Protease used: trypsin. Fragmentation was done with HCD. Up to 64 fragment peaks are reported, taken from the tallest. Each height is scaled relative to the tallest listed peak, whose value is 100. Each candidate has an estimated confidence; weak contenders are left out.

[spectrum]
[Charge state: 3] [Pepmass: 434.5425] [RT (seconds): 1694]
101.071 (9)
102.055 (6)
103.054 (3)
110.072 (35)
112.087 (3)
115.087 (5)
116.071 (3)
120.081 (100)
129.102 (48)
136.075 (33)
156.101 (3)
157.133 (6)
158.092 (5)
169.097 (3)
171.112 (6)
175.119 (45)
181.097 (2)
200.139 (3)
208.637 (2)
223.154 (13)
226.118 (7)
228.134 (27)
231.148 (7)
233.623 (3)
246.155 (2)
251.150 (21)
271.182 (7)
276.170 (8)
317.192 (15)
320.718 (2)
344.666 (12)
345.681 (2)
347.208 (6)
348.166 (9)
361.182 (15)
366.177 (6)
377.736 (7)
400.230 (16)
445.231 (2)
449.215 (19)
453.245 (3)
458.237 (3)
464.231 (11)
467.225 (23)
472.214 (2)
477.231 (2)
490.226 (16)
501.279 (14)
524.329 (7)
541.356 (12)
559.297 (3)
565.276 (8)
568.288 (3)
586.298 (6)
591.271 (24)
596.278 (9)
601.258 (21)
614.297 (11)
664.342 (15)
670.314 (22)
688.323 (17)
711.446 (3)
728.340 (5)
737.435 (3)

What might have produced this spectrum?
HLDTFPTEADR [firm]

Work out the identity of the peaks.
* 102.055 = imm. E
* 110.072 = imm. H
* 112.087 = imm. R-NH3
* 120.081 = imm. F
* 158.092 = y1-NH3+
* 175.119 = y1+
* 181.097 = y3++
* 223.154 = a2+
* 251.150 = b2+
* 344.666 = y6++
* 348.166 = b3-H2O+
* 361.182 = y3+
* 366.177 = b3+
* 449.215 = b4-H2O+
* 467.225 = b4+
* 472.214 = y4-H2O+
* 477.231 = int LDTF
* 490.226 = y4+
* 586.298 = a5+
* 591.271 = y5+
* 596.278 = b5-H2O+
* 614.297 = b5+
* 670.314 = y6-H2O+
* 688.323 = y6+